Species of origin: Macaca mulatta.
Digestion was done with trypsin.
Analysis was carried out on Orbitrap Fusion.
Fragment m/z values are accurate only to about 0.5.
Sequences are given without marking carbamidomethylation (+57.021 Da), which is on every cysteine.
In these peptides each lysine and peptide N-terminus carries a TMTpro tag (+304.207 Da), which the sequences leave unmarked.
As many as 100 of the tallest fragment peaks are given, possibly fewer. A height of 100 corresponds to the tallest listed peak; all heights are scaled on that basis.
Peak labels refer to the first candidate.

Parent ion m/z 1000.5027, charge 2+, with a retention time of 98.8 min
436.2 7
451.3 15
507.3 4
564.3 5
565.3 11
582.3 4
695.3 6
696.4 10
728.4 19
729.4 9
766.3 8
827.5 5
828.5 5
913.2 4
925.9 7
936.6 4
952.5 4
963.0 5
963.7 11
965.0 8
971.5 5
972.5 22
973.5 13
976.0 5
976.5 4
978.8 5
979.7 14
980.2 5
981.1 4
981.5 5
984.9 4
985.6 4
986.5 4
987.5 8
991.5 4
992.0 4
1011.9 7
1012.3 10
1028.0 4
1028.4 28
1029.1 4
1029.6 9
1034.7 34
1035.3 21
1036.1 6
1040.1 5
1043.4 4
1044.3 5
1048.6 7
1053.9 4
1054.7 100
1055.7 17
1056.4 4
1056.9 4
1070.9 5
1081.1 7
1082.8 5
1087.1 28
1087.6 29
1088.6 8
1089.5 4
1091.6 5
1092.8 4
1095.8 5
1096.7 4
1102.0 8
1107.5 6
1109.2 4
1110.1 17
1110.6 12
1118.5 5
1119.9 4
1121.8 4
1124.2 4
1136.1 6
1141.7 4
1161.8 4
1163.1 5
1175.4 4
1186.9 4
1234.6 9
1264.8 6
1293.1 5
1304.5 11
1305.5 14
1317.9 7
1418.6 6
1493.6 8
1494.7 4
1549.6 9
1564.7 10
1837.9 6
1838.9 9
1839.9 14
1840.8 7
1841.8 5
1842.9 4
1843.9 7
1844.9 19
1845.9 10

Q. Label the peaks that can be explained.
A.
  436.2 b1
  451.3 y1
  507.3 b2
  565.3 y2-NH3
  582.3 y2
  695.3 b4
  696.4 y3
  766.3 b5
  972.5 y5
  973.5 y5 iso1
  991.5 parent-H2O 2+
  1028.4 b7
  1087.6 y6
  1088.6 y6 iso1
  1175.4 b8
  1234.6 y7
  1304.5 b9
  1305.5 y8
  1493.6 y10
  1494.7 y10 iso1
  1549.6 b11
  1564.7 y11

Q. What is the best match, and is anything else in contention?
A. MAGMAFDFENMK, 99%

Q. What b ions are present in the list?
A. b1, b2, b4, b5, b7, b8, b9 and b11.